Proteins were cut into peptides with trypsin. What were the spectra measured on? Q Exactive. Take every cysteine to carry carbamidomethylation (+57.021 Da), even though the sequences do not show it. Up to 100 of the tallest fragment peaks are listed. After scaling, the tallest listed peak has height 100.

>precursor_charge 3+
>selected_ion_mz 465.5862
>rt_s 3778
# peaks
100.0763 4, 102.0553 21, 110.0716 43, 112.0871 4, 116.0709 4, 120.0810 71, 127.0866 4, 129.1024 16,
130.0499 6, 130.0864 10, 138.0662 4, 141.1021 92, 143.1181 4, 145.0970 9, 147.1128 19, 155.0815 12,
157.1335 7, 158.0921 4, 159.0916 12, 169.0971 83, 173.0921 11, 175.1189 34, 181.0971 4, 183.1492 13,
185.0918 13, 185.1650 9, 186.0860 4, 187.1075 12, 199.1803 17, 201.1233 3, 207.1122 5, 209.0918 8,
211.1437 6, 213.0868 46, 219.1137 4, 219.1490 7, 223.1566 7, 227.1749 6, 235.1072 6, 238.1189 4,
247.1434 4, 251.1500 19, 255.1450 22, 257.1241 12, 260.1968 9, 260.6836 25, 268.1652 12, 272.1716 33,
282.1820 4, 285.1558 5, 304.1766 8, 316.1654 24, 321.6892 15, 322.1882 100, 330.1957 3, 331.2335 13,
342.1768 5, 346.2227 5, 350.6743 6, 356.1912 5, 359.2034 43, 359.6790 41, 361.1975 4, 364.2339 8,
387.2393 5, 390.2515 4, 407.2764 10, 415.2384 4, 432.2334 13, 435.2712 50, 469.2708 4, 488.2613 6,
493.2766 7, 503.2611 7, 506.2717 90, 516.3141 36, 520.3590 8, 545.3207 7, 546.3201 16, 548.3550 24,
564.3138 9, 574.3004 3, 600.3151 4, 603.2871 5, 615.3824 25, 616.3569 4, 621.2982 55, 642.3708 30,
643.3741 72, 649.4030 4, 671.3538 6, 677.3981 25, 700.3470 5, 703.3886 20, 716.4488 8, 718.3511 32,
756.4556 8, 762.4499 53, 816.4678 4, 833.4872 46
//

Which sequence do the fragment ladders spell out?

Precursor (3+) at m/z 465.5862: neutral mass 1393.737 Da.

y series | from C-terminus | start H2O + H+ (19.018):
y1 175.1189: +156.1011 = R
y2 272.1716: +97.0527 = P
y3 359.2034: +87.0318 = S
y4 506.2717: +147.0683 = F
y5 621.2982: +115.0265 = D
y6 718.3511: +97.0529 = P
Step from the last y ion to MH+: 676.39 = a stretch of undetermined residues

For the b series, read from the N-terminus and start from a proton (1.007):
b ion 322.1882: +321.1809 = a stretch of undetermined residues
b ion 435.2712: +113.0830 = L/I
b ion 548.3550: +113.0838 = L/I
b ion 677.3981: +129.0431 = E

Reading, N- to C-terminus: [321.1809]LLEPDFSPR (unresolved stretches are given as masses). Each L may be isoleucine.

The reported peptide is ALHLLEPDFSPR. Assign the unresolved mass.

Gap 321.1809 -> ALH (321.180)
Peptide mass: 1393.735 Da (calculated).

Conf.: 99%
Peak assignments: immonium E = 102.06, immonium H = 110.07, immonium R-NH3 = 112.09, immonium F = 120.08, a(2) = 157.13, y(1)-NH3 = 158.09, y(1) = 175.12, int SP = 185.09, int LL-CO = 199.18, int FS-CO = 207.11, int PD = 213.09, int LH-CO = 223.16, int LL = 227.17, int FS = 235.11, int LH = 251.15, y(2)-NH3 = 255.15, y(2) = 272.17, b(3)-H2O = 304.18, b(3) = 322.19, b(6)-H2O^2+ = 330.20, y(3)-NH3 = 342.18, y(6)-H2O^2+ = 350.67, y(3) = 359.20, y(6)^2+ = 359.68, int LHL = 364.23, a(4) = 407.28, b(4) = 435.27, y(4)-H2O = 488.26, int HLLE = 493.28, y(4) = 506.27, a(5) = 520.36, b(5) = 548.36, y(5)-H2O = 603.29, y(5) = 621.30, a(6) = 649.40, b(6) = 677.40, y(6)-H2O = 700.35, y(6) = 718.35